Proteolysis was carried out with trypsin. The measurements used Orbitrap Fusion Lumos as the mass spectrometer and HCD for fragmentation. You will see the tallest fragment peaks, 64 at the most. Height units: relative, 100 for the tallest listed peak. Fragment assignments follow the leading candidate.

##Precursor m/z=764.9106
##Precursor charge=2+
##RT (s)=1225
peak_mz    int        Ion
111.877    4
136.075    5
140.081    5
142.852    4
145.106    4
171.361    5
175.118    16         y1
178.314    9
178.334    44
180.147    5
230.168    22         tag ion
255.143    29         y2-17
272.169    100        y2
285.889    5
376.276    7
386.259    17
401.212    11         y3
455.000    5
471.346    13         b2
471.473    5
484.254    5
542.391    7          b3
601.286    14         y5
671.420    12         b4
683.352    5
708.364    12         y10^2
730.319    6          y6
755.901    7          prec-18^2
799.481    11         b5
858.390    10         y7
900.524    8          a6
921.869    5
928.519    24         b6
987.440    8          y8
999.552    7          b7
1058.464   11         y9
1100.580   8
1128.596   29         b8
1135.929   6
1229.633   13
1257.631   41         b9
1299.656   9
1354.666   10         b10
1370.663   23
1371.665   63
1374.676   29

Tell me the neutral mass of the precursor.
First m/z − 1.00728, then × 2: 1527.807 Da.

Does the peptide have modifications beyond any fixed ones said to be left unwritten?
Yes, this peptide carries a TMT 6/10/11-plex tag on K2.

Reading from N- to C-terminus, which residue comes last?
It is arginine (R).

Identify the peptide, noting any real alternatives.
LK(tmt)AEQEAEEPR
Assignment confidence: very strong, 99%
Other candidates: none close